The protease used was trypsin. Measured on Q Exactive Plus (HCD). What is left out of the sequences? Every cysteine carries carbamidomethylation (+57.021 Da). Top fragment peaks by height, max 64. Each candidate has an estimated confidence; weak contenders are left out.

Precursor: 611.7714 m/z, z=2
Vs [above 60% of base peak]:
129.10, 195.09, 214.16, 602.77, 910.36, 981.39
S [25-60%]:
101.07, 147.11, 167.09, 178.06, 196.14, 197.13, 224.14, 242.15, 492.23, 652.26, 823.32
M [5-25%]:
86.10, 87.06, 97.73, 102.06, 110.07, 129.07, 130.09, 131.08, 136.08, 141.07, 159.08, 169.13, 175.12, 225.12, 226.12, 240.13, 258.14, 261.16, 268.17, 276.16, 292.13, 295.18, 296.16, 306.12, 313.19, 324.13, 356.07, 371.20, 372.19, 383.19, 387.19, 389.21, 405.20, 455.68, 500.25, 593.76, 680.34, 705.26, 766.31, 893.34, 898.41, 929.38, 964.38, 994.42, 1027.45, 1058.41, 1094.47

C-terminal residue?
Lysine (K)

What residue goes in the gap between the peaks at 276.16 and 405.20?
Delta = 129.04; match: glutamate (E) (residue mass 129.04).

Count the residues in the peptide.
The peptide is 11 residues long.

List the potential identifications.
QLASGNCSEEK
Reliability: high

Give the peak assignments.
  147.11 y1
  276.16 y2
  405.20 y3
  492.23 y4
  652.26 y5
  766.31 y6
  823.32 y7
  910.36 y8
  455.68 y8(2+)
  981.39 y9
  242.15 b2
  313.19 b3
  129.10 y1-18
  130.09 y1-17
  258.14 y2-18
  387.19 y3-18
  224.14 b2-18
  225.12 b2-17
  295.18 b3-18
  296.16 b3-17
  383.19 b4-17
  929.38 b9-18
  1058.41 b10-18
  101.07 a1
  214.16 a2
  602.77 precursor-18(2+)
  131.08 AS-28 internal
  141.07 AS-18 internal
  159.08 AS internal
  86.10 immonium L/I
  87.06 immonium N
  102.06 immonium E

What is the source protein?
RING finger protein 214 (Rnf214, Q8BFU3), residues 143 to 153.

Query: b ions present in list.
b2 and b3.

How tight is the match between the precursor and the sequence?
The m/z should be 611.7721 in theory, so the error is -1.1 ppm.

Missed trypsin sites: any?
Count: 0.